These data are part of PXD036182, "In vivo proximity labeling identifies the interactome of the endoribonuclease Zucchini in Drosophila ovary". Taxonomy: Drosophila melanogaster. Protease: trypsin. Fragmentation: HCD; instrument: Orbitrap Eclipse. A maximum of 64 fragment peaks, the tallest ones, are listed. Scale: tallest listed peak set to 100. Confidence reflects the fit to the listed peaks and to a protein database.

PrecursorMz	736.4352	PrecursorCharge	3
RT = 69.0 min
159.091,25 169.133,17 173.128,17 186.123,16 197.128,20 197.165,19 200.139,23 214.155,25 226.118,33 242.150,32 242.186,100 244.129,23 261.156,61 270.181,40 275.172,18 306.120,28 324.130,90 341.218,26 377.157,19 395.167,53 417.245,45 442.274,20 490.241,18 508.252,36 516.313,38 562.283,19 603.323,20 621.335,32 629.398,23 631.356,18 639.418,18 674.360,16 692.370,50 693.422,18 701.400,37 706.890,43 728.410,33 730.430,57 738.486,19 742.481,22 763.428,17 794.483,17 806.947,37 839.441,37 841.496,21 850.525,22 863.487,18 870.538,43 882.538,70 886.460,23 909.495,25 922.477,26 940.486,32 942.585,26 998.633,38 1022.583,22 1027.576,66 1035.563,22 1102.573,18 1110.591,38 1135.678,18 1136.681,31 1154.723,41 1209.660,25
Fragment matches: 261.156 = y2, 417.245 = y4, 516.313 = y5, 629.398 = y6, 742.481 = y7, 870.538 = y8, 998.633 = y9, 1154.723 = y11, 850.525 = y16(2+), 942.585 = y18(2+), 693.422 = y19(3+), 324.130 = b2, 395.167 = b3, 508.252 = b4, 621.335 = b5, 692.370 = b6, 839.441 = b7, 940.486 = b8, 1110.591 = b10, 1209.660 = b11, 244.129 = y2-NH3, 306.120 = b2-H2O, 377.157 = b3-H2O, 490.241 = b4-H2O, 603.323 = b5-H2O, 674.360 = b6-H2O, 922.477 = b8-H2O, 1035.563 = b9-H2O, 1022.583 = b19-NH3(2+), 730.430 = precursor-H2O(3+), 214.155 = int. QL-CO, 242.150 = int. QL, 270.181 = int. LGV
Match: EH(cam)ALLAFTLGVKQLIVGVNK
P(correct): 0.50
Alternative assignments: (cam)-EHALLAFTLGVKQLIVGVNK, probability 0.20; E(cam)HALLAFTLGVKQLIVGVNK, probability 0.05
Observed mass: 2206.284 Da